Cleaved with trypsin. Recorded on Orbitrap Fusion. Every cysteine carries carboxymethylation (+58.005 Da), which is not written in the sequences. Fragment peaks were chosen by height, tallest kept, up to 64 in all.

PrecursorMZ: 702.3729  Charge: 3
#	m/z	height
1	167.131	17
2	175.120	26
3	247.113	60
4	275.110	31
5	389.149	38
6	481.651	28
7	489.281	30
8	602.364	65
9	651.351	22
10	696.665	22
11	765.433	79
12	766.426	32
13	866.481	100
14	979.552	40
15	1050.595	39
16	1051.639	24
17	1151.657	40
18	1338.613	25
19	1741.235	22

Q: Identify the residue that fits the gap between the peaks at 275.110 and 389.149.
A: Gap of 114.039 observed, consistent with residue mass 114.043 for asparagine (N).

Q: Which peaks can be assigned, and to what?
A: 175.12: y1+ +R; 489.28: y4+ +NLS; 602.36: y5+ +L; 765.43: y6+ +Y; 866.48: y7+ +T; 979.55: y8+ +L; 1050.60: y9+ +A; 1151.66: y10+ +T; 275.11: b2+ +CL; 389.15: b3+ +N; 766.43: y14-NH3++; 247.11: a2+

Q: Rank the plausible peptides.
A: CLNPALGNLTALTYLNLSR
Est. probability: 0.99

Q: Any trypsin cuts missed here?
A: None present.

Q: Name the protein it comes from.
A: Leucine-rich repeat and calponin homology domain-containing protein 4 (Lrch4, Q921G6), residues 105 to 123 (other genes whose proteins hold it: 2).

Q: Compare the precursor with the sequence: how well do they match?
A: Compared with the calculated m/z (702.3735), the error amounts to -0.9 ppm.